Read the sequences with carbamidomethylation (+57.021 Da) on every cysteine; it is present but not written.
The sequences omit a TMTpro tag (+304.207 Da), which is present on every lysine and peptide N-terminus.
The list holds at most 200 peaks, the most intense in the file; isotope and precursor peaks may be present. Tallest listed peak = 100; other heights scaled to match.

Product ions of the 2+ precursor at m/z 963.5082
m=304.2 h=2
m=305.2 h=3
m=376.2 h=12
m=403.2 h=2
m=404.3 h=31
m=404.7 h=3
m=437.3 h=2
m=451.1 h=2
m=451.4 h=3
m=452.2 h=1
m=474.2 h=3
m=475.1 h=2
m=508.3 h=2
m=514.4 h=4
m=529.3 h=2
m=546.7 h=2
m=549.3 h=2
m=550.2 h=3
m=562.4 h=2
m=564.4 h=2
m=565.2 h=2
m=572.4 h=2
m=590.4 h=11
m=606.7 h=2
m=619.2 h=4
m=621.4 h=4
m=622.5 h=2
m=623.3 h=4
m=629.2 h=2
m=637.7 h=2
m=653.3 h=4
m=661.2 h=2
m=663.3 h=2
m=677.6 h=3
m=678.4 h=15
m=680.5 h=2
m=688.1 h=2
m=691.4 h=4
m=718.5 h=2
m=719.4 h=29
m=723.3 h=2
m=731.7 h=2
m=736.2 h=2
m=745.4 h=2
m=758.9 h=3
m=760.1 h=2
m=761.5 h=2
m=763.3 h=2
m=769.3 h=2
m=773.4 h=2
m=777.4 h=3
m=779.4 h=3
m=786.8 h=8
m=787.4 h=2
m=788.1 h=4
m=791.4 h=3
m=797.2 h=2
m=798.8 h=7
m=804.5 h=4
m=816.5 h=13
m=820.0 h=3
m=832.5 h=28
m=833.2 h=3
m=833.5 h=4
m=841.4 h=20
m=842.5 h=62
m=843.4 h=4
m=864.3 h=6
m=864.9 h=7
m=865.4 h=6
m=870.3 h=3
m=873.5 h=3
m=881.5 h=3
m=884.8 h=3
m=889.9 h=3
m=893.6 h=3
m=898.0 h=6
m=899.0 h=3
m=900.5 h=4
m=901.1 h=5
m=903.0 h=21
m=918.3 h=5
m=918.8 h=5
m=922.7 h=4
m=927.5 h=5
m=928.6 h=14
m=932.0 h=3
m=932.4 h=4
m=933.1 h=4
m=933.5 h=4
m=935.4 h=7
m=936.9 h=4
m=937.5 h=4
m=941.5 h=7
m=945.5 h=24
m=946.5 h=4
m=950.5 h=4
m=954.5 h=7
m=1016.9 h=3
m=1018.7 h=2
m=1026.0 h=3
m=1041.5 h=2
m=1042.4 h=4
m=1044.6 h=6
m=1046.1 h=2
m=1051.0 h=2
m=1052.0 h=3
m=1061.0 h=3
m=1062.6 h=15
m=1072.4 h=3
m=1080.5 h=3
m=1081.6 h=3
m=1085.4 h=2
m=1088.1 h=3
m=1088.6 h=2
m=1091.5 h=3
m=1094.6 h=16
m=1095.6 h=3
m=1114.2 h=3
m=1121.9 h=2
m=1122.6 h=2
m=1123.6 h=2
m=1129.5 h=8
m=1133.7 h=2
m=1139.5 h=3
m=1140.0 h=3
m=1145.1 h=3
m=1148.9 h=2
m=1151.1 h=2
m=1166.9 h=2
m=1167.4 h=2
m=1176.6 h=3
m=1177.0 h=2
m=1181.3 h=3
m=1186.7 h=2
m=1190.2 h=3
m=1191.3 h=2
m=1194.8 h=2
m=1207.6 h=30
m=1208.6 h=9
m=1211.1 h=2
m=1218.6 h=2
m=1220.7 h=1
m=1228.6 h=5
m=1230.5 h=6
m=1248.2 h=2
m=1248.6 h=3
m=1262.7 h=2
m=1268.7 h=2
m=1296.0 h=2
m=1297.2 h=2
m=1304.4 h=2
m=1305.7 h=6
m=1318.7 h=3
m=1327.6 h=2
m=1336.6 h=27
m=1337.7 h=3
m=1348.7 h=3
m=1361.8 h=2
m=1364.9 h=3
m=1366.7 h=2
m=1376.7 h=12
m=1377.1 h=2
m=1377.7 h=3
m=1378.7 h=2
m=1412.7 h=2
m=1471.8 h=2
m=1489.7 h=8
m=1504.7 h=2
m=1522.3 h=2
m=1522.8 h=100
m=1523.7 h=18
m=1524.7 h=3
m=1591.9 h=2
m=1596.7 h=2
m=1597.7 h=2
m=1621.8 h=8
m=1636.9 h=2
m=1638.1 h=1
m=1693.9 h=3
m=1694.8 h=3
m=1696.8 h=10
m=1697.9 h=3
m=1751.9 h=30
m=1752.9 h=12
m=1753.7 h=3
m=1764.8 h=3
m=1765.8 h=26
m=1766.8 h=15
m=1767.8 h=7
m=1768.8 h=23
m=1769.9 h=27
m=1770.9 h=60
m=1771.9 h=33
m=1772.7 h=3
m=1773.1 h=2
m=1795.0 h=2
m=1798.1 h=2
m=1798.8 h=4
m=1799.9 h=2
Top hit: VWELETWGALFDR - 99%
Mods: only the fixed ones
Theoretical neutral mass: 1925.0008 Da
Matched intensity: 36%
Backbone bonds with an ion: 11 of 12
Neutral mass: 1925.002 Da
Labelled peaks: a1 = 376.2, b1 = 404.3, y4 = 550.2, a2 = 562.4, b2 = 590.4, y5 = 621.4, y5+i = 622.5, y6 = 678.4, a3 = 691.4, b3 = 719.4, a4 = 804.5, b4 = 832.5, a5 = 933.5, b6-H2O = 1044.6, b6 = 1062.6, y9 = 1094.6, y9+i = 1095.6, y10 = 1207.6, y10+i = 1208.6, b7 = 1248.6, b8 = 1305.7, y11-H2O = 1318.7, y11 = 1336.6, y11+i = 1337.7, b9 = 1376.7, b10 = 1489.7, y12-H2O = 1504.7, y12 = 1522.8, y12+i = 1523.7, b11 = 1636.9, b12 = 1751.9, b12+i = 1752.9

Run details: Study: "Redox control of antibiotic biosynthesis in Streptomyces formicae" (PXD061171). Source species: Streptomyces formicae. Protein cleavage by trypsin. Fragmentation was carried out by CID, with Orbitrap Eclipse as the instrument. The fragment scans are low resolution (about ±0.5 m/z).